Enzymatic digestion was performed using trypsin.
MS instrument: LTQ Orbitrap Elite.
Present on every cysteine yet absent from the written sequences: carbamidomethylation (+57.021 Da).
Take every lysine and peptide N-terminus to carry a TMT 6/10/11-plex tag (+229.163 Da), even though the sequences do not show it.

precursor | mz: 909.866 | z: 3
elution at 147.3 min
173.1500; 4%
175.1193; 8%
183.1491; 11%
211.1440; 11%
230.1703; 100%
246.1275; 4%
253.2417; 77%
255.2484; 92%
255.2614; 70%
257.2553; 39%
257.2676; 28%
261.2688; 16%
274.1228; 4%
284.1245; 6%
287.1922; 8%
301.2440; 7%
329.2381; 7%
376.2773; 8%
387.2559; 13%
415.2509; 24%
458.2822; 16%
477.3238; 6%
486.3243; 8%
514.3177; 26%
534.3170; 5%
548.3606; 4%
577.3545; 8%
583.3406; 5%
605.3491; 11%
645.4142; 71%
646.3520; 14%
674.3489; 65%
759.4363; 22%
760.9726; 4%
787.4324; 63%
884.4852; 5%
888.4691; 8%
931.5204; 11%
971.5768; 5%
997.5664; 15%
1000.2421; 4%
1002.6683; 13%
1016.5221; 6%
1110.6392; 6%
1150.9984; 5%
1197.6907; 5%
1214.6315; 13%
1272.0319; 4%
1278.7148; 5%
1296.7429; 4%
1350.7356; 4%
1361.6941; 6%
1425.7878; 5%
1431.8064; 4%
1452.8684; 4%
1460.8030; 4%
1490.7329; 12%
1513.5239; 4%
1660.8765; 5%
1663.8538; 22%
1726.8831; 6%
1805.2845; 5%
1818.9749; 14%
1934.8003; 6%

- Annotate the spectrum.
  230.1703 = whole tag; 645.4142 = y4; 674.3489 = b4; 787.4324 = b5; 514.3177 = b3; 415.2509 = b2; 759.4363 = a5; 997.5664 = b7; 646.3520 = a4; 387.2559 = a2; 1002.6683 = y5; 376.2773 = y1; 287.1922 = b1; 486.3243 = a3; 477.3238 = y2; 1110.6392 = b8; 884.4852 = b6; 1425.7878 = b11; 1197.6907 = b9; 548.3606 = y3; 1296.7429 = b10

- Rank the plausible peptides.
  GQVCLPIISVENWKPATK [99%]

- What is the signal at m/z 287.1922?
  m/z 287.1922 corresponds to b1, i.e. the first residue (G), charge 1+.

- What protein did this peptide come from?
  E2 ubiquitin-conjugating enzyme (A0A3Q2D2I1), residues 138 to 155.

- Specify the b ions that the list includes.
  b1, b2, b3, b4, b5, b6, b7, b8, b9, b10 and b11.